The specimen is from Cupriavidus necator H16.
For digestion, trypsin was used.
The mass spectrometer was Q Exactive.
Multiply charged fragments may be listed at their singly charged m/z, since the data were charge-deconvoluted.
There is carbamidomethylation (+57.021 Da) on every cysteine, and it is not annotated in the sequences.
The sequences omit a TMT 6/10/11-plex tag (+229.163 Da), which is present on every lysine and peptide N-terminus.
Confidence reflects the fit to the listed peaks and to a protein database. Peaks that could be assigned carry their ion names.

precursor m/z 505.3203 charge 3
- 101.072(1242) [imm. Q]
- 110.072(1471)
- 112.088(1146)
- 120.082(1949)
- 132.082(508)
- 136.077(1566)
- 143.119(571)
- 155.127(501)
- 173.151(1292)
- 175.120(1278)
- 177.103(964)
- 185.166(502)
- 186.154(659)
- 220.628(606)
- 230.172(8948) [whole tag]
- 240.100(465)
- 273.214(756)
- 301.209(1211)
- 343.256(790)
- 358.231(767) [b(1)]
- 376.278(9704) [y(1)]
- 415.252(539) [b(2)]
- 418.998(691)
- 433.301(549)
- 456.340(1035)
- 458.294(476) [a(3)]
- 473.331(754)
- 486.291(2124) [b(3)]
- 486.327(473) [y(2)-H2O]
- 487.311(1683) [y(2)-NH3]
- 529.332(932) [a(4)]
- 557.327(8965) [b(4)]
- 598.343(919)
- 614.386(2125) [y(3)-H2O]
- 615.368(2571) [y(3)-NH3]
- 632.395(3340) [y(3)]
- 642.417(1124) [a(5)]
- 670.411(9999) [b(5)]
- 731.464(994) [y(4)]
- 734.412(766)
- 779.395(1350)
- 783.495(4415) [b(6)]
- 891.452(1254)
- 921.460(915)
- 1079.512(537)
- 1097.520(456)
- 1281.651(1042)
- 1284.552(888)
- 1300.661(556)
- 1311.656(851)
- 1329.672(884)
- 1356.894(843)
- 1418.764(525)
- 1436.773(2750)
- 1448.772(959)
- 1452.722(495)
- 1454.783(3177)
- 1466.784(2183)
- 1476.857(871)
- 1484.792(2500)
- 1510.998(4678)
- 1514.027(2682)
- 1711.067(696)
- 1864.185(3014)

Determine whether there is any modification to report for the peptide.
No modifications to list.

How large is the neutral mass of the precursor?
The neutral mass is 1512.939 Da, from (m/z − 1.00728) × 3.

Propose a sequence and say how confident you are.
#1 QGAALLVQQK: secure

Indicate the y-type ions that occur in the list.
y1, y3 and y4.

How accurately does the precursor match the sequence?
That is an error of -0.2 ppm, since the calculated m/z is 505.3204.